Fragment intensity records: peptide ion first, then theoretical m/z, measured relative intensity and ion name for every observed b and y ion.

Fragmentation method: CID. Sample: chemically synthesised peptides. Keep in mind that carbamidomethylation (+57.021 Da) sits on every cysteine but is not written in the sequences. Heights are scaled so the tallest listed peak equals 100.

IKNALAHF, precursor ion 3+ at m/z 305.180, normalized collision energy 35
mass=374.182;height=100 <y3>
mass=400.724;height=54 <y7^2>
mass=374.727;height=37 <b7^2>
mass=270.679;height=36 <b5^2>
mass=244.137;height=9 <y4^2>
mass=427.266;height=9 <b4>
mass=487.266;height=7 <y4>
mass=166.086;height=6 <y1>
mass=214.137;height=4 <b4^2>
mass=356.229;height=4 <b3>
mass=306.197;height=3 <b6^2>
mass=279.655;height=1 <y5^2>

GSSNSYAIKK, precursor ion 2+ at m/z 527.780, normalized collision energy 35
mass=455.753;height=100 <y8^2>
mass=823.467;height=26 <y7>
mass=709.424;height=25 <y6>
mass=412.237;height=21 <y7^2>
mass=275.208;height=20 <y2>
mass=459.329;height=18 <y4>
mass=622.392;height=16 <y5>
mass=780.352;height=11 <b8>
mass=388.292;height=10 <y3>
mass=910.499;height=10 <y8>
mass=499.269;height=8 <y9^2>
mass=908.447;height=7 <b9>
mass=346.136;height=5 <b4>
mass=454.727;height=5 <b9^2>
mass=433.168;height=3 <b5>
mass=596.231;height=3 <b6>
mass=667.268;height=3 <b7>

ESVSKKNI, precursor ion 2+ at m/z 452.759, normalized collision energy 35
mass=387.211;height=100 <b7^2>
mass=388.237;height=30 <y7^2>
mass=589.367;height=30 <y5>
mass=344.721;height=20 <y6^2>
mass=374.240;height=10 <y3>
mass=688.435;height=10 <y6>